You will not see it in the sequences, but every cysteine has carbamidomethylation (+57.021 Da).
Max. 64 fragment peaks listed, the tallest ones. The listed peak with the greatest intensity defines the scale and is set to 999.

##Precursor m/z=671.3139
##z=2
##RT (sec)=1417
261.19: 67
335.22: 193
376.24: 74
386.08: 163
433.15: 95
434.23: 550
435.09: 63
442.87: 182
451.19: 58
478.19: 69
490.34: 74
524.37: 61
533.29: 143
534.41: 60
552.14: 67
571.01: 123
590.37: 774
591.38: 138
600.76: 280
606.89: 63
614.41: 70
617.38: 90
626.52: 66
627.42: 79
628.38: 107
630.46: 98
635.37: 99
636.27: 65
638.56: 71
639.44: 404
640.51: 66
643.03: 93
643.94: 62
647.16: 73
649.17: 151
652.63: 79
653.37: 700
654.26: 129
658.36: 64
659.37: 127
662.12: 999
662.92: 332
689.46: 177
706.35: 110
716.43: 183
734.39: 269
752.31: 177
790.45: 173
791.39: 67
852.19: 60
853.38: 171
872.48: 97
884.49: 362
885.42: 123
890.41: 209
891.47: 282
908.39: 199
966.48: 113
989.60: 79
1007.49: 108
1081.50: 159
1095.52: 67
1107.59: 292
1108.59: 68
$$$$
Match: SM[Oxidation]SETTVGVVCR - 99%
Modified residues: oxidation on M2; Monoisotopic mass: 1340.6064 Da; Precursor mass error: +5.1 ppm; Neutral mass: 1340.613 Da; Order not shown by the fragments: S1-M2, S3-E4, C11-R12
Interpreted peaks:
335.22  y2
433.15  b4-H2O
434.23  y3
435.09  y3 M+1
451.19  b4
533.29  y4
534.41  y4 M+1
552.14  b5
590.37  y5
591.38  y5 M+1
653.37  b6
654.26  b6 M+1
662.12  p-H2O++
689.46  y6
734.39  b7-H2O
752.31  b7
790.45  y7
890.41  b9-H2O
891.47  y8
908.39  b9
989.60  b10-H2O
1007.49  b10
1107.59  y10
1108.59  y10 M+1

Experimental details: Mass spectrometer: Orbitrap Fusion ETD. Fragmentation method: CID. MS2 resolution: low (0.5 m/z tolerance). Source: synthetic peptides.